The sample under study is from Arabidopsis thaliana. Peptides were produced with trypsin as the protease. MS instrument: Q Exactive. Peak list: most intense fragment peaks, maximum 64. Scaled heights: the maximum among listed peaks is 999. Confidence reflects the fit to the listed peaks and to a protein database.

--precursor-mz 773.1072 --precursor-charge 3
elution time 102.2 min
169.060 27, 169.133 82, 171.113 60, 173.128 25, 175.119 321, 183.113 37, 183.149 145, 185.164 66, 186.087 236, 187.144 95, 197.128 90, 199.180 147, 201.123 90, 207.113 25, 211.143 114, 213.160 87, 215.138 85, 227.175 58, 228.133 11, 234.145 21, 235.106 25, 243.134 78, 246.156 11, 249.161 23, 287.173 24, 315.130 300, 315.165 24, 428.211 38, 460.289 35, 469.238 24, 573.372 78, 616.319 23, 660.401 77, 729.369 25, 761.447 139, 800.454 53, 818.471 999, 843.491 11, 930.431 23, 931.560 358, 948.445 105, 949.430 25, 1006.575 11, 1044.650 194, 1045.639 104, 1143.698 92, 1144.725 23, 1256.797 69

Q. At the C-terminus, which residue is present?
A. R, arginine.

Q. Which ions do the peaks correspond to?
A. 818.471 y8, 931.560 y9, 175.119 y1, 315.130 b3, 186.087 b2, 1044.650 y10, 199.180 internal-LL-CO, 761.447 y7, 948.445 b9, 187.144 internal-TL-CO, 1143.698 y11, 201.123 internal-SL, 197.128 internal-TL-H2O, 213.160 internal-LV, 215.138 internal-TL, 243.134 internal-EI, 573.372 y5, 660.401 y6, 1256.797 y12, 185.164 internal-LV-CO, 171.113 internal-LG, 227.175 internal-LL, 800.454 y8-H2O, 428.211 b4, 183.113 internal-SL-H2O, 460.289 y4, 169.060 b2-NH3, 235.106 internal-FS, 173.128 internal-SL-CO, 207.113 internal-FS-CO, 930.431 b9-H2O, 246.156 y2

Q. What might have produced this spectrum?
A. NAEIFSANTLLVILGTSLLTAR
How sure: 99%

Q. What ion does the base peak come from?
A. At m/z 818.471 the ion is y8, which denotes the last 8 residues (GTSLLTAR), charge 1+.